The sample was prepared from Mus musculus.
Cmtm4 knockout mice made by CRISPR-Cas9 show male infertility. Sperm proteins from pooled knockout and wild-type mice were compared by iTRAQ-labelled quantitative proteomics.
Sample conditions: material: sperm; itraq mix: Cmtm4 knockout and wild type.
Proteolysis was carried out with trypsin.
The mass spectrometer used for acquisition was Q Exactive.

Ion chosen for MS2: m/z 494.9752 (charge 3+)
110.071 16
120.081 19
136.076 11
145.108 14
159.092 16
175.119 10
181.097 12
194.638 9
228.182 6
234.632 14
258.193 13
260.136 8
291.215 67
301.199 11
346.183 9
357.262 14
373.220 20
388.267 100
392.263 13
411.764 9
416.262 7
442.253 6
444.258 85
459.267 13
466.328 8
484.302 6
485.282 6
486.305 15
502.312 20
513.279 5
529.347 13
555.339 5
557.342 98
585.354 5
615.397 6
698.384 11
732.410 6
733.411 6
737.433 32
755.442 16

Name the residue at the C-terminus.
It is lysine (K).

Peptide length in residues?
11 residues in total.

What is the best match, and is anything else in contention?
[iTRAQ4plex]-DLALPTLLNPK[iTRAQ4plex]
Conf.: high, 99%

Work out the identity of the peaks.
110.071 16 unassigned
120.081 19 unassigned
136.076 11 unassigned
145.108 14 whole tag
159.092 16 unassigned
175.119 10 unassigned
181.097 12 unassigned
194.638 9 y2²⁺
228.182 6 unassigned
234.632 14 unassigned
258.193 13 unassigned
260.136 8 b1
291.215 67 y1
301.199 11 unassigned
346.183 9 unassigned
357.262 14 unassigned
373.220 20 b2
388.267 100 y2
392.263 13 unassigned
411.764 9 unassigned
416.262 7 a3
442.253 6 unassigned
444.258 85 b3
459.267 13 unassigned
466.328 8 unassigned
484.302 6 y3-H2O
485.282 6 y3-NH3
486.305 15 unassigned
502.312 20 y3
513.279 5 unassigned
529.347 13 a4
555.339 5 unassigned
557.342 98 b4
585.354 5 unassigned
615.397 6 y4
698.384 11 unassigned
732.410 6 unassigned
733.411 6 unassigned
737.433 32 b6-H2O
755.442 16 b6

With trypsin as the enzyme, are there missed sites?
The peptide contains none.

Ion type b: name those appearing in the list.
b1, b2, b3, b4 and b6.

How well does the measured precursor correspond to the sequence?
Theoretical m/z 494.9760; mass error -1.6 ppm.

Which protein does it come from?
Mannosyl-oligosaccharide glucosidase (Mogs, Q80UM7), residues 563 to 573.